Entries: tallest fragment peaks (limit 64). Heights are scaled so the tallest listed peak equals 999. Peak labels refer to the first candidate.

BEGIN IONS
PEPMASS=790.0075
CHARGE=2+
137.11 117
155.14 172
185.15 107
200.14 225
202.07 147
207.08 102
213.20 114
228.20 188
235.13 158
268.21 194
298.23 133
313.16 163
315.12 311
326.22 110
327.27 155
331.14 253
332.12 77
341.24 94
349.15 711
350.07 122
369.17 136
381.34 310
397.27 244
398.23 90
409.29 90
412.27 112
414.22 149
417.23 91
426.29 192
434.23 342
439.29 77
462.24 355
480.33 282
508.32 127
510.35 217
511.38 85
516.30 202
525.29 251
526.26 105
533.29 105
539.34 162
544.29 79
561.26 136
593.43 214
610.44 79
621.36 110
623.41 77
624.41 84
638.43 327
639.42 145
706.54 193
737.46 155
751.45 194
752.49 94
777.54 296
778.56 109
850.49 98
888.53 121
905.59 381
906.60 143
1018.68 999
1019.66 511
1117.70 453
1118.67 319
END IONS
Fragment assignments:
y1 155.14
y2 268.21
y3 381.34
y4 480.33
y5 593.43
y6 706.54
y7 777.54
y8 905.59
y9 1018.68
y10 1117.70
b2 235.13
b3 349.15
b4 462.24
b5 561.26
y1-H2O 137.11
y8-NH3 888.53
b3-H2O 331.14
b5-NH3 544.29
a2 207.08
a4 434.23
a5 533.29
b3 iso1 350.07
y7 iso1 778.56
y8 iso1 906.60
y9 iso1 1019.66
y10 iso1 1118.67
Sequence: FSNLVLQALLVLLK[Label:13C(6)15N(2)] (prob. 99%)
Mods: a heavy SILAC label on K14
Elemental formula: C70[13C]6H131N15[15N]2O18
Cleavages seen: 12 of 13
Protein's organism: Homo sapiens
Order taken from the database: F1-S2

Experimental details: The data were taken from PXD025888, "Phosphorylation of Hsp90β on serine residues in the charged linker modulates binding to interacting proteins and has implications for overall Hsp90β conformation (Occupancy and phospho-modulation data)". The sample derives from Homo sapiens. Tandem mass spectra were obtained on Orbitrap Fusion. Low-resolution MS/MS; allow 0.5 m/z on fragment masses.